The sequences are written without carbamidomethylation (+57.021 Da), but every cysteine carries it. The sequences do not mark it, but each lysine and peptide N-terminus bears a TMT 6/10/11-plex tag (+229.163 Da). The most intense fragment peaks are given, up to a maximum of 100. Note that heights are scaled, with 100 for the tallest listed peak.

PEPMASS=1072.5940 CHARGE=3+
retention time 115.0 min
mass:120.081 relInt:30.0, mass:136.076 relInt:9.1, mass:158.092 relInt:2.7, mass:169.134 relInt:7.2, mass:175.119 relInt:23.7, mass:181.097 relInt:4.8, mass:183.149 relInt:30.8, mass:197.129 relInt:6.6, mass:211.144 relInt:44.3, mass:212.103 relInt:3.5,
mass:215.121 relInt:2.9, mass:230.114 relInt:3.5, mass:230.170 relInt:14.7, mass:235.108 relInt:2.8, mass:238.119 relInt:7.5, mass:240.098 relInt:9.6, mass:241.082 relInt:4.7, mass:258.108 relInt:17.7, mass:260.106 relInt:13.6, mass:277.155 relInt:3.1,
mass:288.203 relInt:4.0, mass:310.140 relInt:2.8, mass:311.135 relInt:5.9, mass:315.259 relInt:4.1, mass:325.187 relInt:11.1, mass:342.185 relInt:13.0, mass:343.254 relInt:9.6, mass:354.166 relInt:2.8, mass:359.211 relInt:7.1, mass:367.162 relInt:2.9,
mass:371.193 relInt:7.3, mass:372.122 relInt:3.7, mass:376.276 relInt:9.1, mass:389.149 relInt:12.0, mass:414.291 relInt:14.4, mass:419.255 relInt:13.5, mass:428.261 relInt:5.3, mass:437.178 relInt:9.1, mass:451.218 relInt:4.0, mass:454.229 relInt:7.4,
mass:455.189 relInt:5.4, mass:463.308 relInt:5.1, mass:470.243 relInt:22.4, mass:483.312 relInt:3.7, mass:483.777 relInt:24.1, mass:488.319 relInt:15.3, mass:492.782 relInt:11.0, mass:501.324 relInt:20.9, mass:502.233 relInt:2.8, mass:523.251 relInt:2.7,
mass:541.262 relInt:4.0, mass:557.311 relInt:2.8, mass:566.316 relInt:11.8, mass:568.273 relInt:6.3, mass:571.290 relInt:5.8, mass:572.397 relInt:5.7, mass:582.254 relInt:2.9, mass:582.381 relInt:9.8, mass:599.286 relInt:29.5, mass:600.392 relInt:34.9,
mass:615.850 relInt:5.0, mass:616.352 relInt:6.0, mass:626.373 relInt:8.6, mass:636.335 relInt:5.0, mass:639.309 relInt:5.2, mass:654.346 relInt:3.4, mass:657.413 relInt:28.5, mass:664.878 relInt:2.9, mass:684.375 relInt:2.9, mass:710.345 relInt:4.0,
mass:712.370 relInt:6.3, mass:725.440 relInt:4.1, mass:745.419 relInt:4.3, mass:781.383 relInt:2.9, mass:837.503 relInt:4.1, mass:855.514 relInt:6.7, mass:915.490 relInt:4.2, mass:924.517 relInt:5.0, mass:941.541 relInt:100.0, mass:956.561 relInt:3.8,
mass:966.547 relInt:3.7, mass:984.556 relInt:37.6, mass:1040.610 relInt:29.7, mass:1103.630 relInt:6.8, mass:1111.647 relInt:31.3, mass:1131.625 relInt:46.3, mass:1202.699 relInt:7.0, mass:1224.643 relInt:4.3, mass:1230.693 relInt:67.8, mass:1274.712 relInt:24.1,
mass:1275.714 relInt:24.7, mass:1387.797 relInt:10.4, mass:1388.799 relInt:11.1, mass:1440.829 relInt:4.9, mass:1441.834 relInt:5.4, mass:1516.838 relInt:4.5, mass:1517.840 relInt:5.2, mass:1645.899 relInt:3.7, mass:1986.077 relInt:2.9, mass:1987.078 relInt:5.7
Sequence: IASVGPTEFVPLMQELYAVPVQESLIR
Assignment confidence: 99%
Formula: C145[13C]4H240N33[15N]O42S
Monoisotopic mass: 3214.7515 Da
Intensity explained: 81%
Observed mass: 3214.760 Da
Order taken from the database: P6-T7, P11-L12, M13-Q14, P20-V21, Q22-E23, S24-L25
Interpreted peaks: y1 (175.119), y2 (288.203), y4 (488.319), y6 (745.419), y8 (941.541), y9 (1040.610), y10 (1111.647), y11 (1274.712), y12 (1387.797), y13 (1516.838), y17 (1986.077), b1 (343.254), b2 (414.291), b3 (501.324), b4 (600.392), b5 (657.413), b7 (855.514), b8 (984.556), b9 (1131.625), b10 (1230.693), b12 (1440.829), y1-NH3 (158.092), y8-NH3 (924.517), b3-H2O (483.312), b4-H2O (582.381), b7-H2O (837.503), b8-H2O (966.547), a1 (315.259), a4 (572.397), a8 (956.561), a9 (1103.630), a10 (1202.699), VP-CO internal (169.134), PL-CO internal (183.149), VP internal (197.129), PL internal (211.144), QE-CO internal (230.114), YA internal (235.108), QE-H2O internal (240.098), QE internal (258.108), MQ internal (260.106), LY internal (277.155), PVQ internal (325.187), PLM internal (342.185), QEL internal (371.193), MQE internal (389.149), PVQE internal (454.229), PLMQ internal (470.243), LMQE internal (502.233), PVQES internal (541.262), PLMQE internal (599.286), PVQESL internal (654.346), PLMQEL internal (712.370), imm F (120.081), imm Y (136.076), intact tag (230.170), y11 isotope (1275.714), y12 isotope (1388.799), b12 isotope (1441.834), y13 isotope (1517.840), y17 isotope (1987.078)

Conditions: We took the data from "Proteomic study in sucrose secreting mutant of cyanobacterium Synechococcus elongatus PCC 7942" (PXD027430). Taxonomy: Synechococcus elongatus PCC 7942 = FACHB-805. Proteomic analysis of a Synechococcus elongatus PCC 7942 strain engineered for inducible sucrose secretion, to see how sucrose export changes the proteome. Samples were TMT-labelled and pooled, so the single run holds several conditions mixed together. Sample details: strain: PCC 7942. Cleaved with trypsin. The spectra were recorded on Q Exactive HF.